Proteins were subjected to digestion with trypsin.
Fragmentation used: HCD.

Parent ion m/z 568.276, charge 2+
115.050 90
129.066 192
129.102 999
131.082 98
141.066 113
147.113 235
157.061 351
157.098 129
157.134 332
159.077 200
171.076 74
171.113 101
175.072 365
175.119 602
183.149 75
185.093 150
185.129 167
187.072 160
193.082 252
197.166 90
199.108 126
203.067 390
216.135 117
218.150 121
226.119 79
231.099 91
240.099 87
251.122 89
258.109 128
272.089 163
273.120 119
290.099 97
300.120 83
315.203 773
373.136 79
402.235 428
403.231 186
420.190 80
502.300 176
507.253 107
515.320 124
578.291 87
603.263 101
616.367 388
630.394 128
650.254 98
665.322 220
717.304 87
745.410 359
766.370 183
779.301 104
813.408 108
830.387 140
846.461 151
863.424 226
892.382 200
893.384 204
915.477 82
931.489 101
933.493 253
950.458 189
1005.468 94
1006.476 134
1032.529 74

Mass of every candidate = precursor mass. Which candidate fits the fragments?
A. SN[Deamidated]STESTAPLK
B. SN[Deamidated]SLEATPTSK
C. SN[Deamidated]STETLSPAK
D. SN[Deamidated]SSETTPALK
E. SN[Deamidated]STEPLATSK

Option: C; peptide: SN[Deamidated]STETLSPAK.

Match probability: 0.99
Marked peaks: y1 = 147.113, y2 = 218.150, y3 = 315.203, y4 = 402.235, y5 = 515.320, y6 = 616.367, y7 = 745.410, y8 = 846.461, y9 = 933.493, b2 = 203.067, b3 = 290.099, y1-H2O = 129.102, y9-H2O = 915.477, b3-H2O = 272.089, b4-H2O = 373.136, a2 = 175.072